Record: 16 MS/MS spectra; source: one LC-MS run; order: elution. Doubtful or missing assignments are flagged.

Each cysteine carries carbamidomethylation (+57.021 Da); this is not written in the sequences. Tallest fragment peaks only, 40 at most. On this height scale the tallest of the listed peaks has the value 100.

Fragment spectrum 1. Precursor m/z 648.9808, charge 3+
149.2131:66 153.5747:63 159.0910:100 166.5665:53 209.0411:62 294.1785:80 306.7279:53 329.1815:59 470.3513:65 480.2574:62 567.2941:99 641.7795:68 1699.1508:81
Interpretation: VQTHHSM[Oxidation]TAQQISWFK (strong)
Precursor mass error: -5.5 ppm | Bond coverage: 4 of 15
Annotation: 294.1785 -> y2+, 480.2574 -> y3+, 567.2941 -> y4+, 329.1815 -> b3+, 159.0910 -> imm W

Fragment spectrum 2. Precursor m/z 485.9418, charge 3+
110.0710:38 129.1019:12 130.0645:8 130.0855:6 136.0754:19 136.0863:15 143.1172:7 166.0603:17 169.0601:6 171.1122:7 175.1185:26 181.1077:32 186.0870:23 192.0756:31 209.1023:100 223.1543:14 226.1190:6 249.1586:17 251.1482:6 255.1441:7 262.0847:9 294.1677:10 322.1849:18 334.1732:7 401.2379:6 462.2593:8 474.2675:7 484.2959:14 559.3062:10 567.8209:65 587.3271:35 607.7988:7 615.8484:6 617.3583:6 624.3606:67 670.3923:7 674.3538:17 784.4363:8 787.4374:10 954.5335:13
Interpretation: AHLYGLNSVGLRR (strong)
Precursor mass error: -4.8 ppm | Bond coverage: 4 of 12
Annotation: 175.1185 -> y1+, 401.2379 -> y7++, 567.8209 -> y10++, 624.3606 -> y11++, 209.1023 -> b2+, 322.1849 -> b3+, 484.2959 -> y4-NH3+, 670.3923 -> y6-NH3+, 784.4363 -> y7-NH3+, 954.5335 -> y9-NH3+, 559.3062 -> y10-NH3++, 615.8484 -> y11-NH3++, 181.1077 -> a2+, 143.1172 -> int. GL-CO, 171.1122 -> int. GL, 223.1543 -> int. HL-CO, 251.1482 -> int. HL, 334.1732 -> int. LYG, 110.0710 -> imm H, 136.0754 -> imm Y

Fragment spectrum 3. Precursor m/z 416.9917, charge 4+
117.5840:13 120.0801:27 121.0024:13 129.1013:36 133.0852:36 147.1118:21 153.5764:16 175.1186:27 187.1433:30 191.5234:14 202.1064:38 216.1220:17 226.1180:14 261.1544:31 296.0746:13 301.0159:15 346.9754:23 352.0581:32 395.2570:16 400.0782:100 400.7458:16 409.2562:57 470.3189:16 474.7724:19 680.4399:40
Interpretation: TIRIPVHMIETINK (strong)
Precursor mass error: -4.0 ppm | Bond coverage: 5 of 13
Annotation: 147.1118 -> y1+, 261.1544 -> y2+, 680.4399 -> b6+, 409.2562 -> b7++, 474.7724 -> b8++, 129.1013 -> y1-H2O+, 187.1433 -> a2+

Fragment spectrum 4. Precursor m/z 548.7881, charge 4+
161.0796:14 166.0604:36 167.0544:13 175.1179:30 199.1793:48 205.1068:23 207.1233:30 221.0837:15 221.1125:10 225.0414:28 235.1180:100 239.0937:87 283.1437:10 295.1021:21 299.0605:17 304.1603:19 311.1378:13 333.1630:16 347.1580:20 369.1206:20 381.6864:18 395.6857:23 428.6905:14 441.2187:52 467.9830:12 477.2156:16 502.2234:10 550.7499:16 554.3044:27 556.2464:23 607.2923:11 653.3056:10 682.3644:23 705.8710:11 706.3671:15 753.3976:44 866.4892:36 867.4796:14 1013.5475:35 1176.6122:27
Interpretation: LLPHSAYPHYFLAQIHER (very strong)
Precursor mass error: -4.3 ppm | Bond coverage: 11 of 17
Annotation: 175.1179 -> y1+, 304.1603 -> y2+, 441.2187 -> y3+, 221.1125 -> y3++, 554.3044 -> y4+, 682.3644 -> y5+, 753.3976 -> y6+, 866.4892 -> y7+, 1013.5475 -> y8+, 1176.6122 -> y9+, 705.8710 -> y11++, 467.9830 -> y15++++, 199.1793 -> a2+, 556.2464 -> int. PHSAY, 653.3056 -> int. PHSAYP, 706.3671 -> y11++ isotope

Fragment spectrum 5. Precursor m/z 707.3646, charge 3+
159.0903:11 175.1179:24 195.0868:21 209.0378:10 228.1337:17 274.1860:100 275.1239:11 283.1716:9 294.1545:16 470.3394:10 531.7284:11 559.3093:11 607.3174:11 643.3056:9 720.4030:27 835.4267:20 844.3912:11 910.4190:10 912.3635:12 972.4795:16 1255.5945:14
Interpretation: LKGHVVACPWHDLAFDVR (strong)
Precursor mass error: -3.1 ppm | Bond coverage: 6 of 17
Annotation: 175.1179 -> y1+, 274.1860 -> y2+, 607.3174 -> y5+, 720.4030 -> y6+, 835.4267 -> y7+, 972.4795 -> y8+, 195.0868 -> int. GH, 294.1545 -> int. GHV, 159.0903 -> imm W

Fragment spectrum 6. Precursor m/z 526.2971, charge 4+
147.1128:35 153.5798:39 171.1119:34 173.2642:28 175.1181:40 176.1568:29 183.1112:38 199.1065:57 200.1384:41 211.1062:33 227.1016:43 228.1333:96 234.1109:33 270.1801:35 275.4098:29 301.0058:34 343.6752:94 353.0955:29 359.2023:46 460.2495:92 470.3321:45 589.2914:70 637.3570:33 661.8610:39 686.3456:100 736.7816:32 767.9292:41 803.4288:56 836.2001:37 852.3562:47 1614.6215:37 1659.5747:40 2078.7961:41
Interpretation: GVLNIATIGRPGVPAPETPSR (strong)
Precursor mass error: -2.4 ppm | Bond coverage: 7 of 20
Annotation: 175.1181 -> y1+, 359.2023 -> y3+, 460.2495 -> y4+, 589.2914 -> y5+, 686.3456 -> y6+, 343.6752 -> y6++, 803.4288 -> y16++, 270.1801 -> b3+

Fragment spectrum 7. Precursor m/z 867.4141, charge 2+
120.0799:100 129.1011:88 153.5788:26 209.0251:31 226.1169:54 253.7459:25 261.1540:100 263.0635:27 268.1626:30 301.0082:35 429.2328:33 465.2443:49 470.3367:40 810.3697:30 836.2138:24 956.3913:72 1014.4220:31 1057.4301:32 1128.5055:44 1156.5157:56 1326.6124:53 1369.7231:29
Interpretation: RFEMYNDTVLGFNK (strong)
Precursor mass error: -6.1 ppm | Bond coverage: 6 of 13
Annotation: 261.1540 -> y2+, 465.2443 -> y4+, 956.3913 -> b7+, 1057.4301 -> b8+, 1156.5157 -> b9+, 1326.6124 -> b11+, 129.1011 -> y1-H2O+, 1128.5055 -> a9+, 429.2328 -> int. DTVL, 120.0799 -> imm F

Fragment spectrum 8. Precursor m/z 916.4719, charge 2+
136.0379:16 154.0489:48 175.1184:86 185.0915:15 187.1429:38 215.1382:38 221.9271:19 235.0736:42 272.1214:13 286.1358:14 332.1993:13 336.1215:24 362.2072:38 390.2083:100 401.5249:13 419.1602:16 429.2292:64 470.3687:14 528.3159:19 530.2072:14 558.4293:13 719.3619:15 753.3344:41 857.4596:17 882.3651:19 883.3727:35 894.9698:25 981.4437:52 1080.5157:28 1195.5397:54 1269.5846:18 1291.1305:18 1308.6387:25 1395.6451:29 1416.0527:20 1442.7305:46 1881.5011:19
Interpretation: TLFLAWQDVRPDGGTR (strong)
Precursor mass error: -4.6 ppm | Bond coverage: 5 of 15
Annotation: 175.1184 -> y1+, 390.2083 -> y4+, 857.4596 -> y8+, 429.2292 -> y8++, 215.1382 -> b2+, 362.2072 -> b3+, 1442.7305 -> b12+, 1269.5846 -> y11-NH3+, 528.3159 -> b5-H2O+, 187.1429 -> a2+

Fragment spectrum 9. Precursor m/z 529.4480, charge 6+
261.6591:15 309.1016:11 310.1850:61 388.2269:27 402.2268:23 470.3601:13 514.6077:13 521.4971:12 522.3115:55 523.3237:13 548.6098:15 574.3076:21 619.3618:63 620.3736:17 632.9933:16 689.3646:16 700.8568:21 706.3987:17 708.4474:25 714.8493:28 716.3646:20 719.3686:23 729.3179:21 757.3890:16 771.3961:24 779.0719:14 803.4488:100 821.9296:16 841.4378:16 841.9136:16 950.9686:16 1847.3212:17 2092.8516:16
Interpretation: AAAETIDVDRVEALAHGAGHLASLPSPPHLR (weak)
Annotation: 522.3115 -> y4+, 261.6591 -> y4++, 619.3618 -> y5+, 310.1850 -> y5++, 706.3987 -> y6+, 803.4488 -> y7+, 402.2268 -> y7++, 689.3646 -> y6-NH3+, 719.3686 -> b14-NH3++

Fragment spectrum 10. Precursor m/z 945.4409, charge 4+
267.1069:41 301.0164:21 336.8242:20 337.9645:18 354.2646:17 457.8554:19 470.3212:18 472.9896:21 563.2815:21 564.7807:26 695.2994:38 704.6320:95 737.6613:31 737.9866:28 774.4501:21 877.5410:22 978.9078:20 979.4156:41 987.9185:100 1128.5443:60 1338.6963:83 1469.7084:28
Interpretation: HEEGSPESWQATHGPWSAHVVMPLPMTHVADVMK (weak)
Annotation: 563.2815 -> y5+, 1128.5443 -> y10+, 564.7807 -> y10++, 1338.6963 -> y12+, 1469.7084 -> y13+, 267.1069 -> b2+, 987.9185 -> b18++, 704.6320 -> b19+++, 737.6613 -> b20+++, 978.9078 -> b18-H2O++, 979.4156 -> b18-NH3++

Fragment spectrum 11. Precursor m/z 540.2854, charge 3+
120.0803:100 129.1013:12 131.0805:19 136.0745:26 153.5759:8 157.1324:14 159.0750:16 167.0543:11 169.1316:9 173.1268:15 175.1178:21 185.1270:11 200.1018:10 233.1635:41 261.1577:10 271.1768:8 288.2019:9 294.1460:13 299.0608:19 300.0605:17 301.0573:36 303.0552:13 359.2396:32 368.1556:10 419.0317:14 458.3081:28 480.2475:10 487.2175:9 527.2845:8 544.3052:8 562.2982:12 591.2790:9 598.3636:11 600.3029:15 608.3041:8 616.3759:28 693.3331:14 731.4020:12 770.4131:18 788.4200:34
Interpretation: SAAQELVQAIQSVM[Oxidation]K (strong)
Precursor mass error: -3.2 ppm | Bond coverage: 6 of 14
Annotation: 294.1460 -> y2+, 480.2475 -> y4+, 608.3041 -> y5+, 159.0750 -> b2+, 487.2175 -> b5+, 600.3029 -> b6+, 129.1013 -> y1-H2O+, 544.3052 -> y5-CH4SO+, 591.2790 -> y5-NH3+, 131.0805 -> a2+

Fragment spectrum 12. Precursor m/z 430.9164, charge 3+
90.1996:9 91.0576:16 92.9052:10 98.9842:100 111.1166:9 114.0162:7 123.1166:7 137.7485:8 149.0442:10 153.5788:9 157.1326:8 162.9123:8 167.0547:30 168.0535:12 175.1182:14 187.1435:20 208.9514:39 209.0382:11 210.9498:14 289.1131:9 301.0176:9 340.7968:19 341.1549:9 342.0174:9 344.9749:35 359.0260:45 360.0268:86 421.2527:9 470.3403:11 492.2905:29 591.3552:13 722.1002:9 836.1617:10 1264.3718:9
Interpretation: TIALSDVVAVFR (strong)
Precursor mass error: -5.4 ppm | Bond coverage: 4 of 11
Annotation: 175.1182 -> y1+, 421.2527 -> y3+, 492.2905 -> y4+, 591.3552 -> y5+, 187.1435 -> a2+

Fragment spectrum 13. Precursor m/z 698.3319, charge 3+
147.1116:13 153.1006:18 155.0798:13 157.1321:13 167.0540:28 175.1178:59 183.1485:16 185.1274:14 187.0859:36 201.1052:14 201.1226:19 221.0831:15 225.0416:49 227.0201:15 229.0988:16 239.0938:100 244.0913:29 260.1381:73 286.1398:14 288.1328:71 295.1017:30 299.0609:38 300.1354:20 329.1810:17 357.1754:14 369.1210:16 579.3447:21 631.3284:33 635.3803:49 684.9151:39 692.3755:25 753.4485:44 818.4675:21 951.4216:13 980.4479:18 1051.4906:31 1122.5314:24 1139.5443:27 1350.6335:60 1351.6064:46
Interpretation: TWLGDAVPMAASFDTAFHR (strong)
Precursor mass error: -4.7 ppm | Bond coverage: 7 of 18
Annotation: 175.1178 -> y1+, 631.3284 -> y5+, 980.4479 -> y8+, 1051.4906 -> y9+, 1122.5314 -> y10+, 1350.6335 -> y12+, 288.1328 -> b2+, 260.1381 -> a2+, 244.0913 -> int. GDA, 286.1398 -> int. LGD, 300.1354 -> int. PMA, 357.1754 -> int. LGDA

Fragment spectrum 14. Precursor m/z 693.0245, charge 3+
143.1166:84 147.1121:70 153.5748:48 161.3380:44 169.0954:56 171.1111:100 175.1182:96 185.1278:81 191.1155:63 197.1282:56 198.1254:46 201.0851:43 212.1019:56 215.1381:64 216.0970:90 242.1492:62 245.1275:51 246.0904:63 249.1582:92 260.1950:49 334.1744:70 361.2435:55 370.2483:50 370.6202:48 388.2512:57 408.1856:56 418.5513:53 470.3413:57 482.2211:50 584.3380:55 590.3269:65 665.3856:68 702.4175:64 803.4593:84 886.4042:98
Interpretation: MNQQLEAAFAGLTSQVQLK (strong)
Precursor mass error: -7.6 ppm | Bond coverage: 7 of 18
Annotation: 147.1121 -> y1+, 260.1950 -> y2+, 388.2512 -> y3+, 702.4175 -> y6+, 803.4593 -> y7+, 246.0904 -> b2+, 886.4042 -> b8+, 242.1492 -> int. AGL

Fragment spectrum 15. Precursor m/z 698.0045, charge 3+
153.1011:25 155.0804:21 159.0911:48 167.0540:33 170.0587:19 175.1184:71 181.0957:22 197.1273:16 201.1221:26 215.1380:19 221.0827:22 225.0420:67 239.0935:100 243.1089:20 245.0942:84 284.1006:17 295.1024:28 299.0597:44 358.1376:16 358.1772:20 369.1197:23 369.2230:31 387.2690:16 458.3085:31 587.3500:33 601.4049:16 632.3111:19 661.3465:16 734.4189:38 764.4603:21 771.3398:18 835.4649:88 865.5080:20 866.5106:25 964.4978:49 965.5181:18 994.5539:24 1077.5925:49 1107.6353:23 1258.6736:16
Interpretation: WNNDQLPM[Oxidation]IETFEALVR (very strong)
Precursor mass error: -8.5 ppm | Bond coverage: 8 of 16
Annotation: 175.1184 -> y1+, 387.2690 -> y3+, 458.3085 -> y4+, 587.3500 -> y5+, 734.4189 -> y6+, 835.4649 -> y7+, 1077.5925 -> y9+, 661.3465 -> y11++, 771.3398 -> b6+, 284.1006 -> b2-NH3+, 358.1376 -> int. NDQ, 358.1772 -> int. LPM[Oxidation], 159.0911 -> imm W
Another precursor seems to contribute: NQAGTPNPGFLETYLTLVR/3 at m/z 697.70, with 243.1089 -> b2+, 601.4049 -> y5+, 764.4603 -> y6+, 865.5080 -> y7+, 994.5539 -> y8+, 1107.6353 -> y9+

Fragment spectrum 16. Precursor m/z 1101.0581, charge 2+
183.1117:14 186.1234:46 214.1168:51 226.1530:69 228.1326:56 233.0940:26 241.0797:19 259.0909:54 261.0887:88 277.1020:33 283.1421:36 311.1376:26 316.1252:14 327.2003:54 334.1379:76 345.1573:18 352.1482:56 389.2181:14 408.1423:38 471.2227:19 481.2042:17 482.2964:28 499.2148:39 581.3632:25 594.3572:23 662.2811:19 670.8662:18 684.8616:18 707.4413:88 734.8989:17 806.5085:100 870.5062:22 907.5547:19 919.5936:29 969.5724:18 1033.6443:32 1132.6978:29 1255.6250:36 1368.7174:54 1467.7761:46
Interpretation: STYFYPKPLTGLVINVMEE (strong)
Precursor mass error: -5.0 ppm | Bond coverage: 8 of 18
Annotation: 277.1020 -> y2+, 408.1423 -> y3+, 352.1482 -> b3+, 499.2148 -> b4+, 662.2811 -> b5+, 1255.6250 -> b11+, 1368.7174 -> b12+, 684.8616 -> b12++, 1467.7761 -> b13+, 259.0909 -> y2-H2O+, 334.1379 -> b3-H2O+, 481.2042 -> b4-H2O+, 471.2227 -> a4+, 327.2003 -> int. VIN, 345.1573 -> int. NVM, 389.2181 -> int. YPK, 482.2964 -> int. PLTGL, 581.3632 -> int. PLTGLV, 594.3572 -> int. PKPLTG

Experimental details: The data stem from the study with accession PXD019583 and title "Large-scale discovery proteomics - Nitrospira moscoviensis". Sample source (organism): Nitrospira moscoviensis. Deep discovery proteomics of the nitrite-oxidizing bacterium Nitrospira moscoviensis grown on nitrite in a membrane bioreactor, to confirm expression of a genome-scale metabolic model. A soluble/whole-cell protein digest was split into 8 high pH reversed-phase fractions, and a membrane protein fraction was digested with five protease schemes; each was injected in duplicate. Sample conditions: run type: fraction series; strain: M-1; genome: NZ_CP011801.1; material: cells; medium: NOB mineral salts medium with nitrite; setting: membrane bioreactor, steady state; extract: soluble protein fraction, high pH reversed-phase fractionated; fraction: high pH fraction 7. Enzyme: trypsin. The data come from Q Exactive.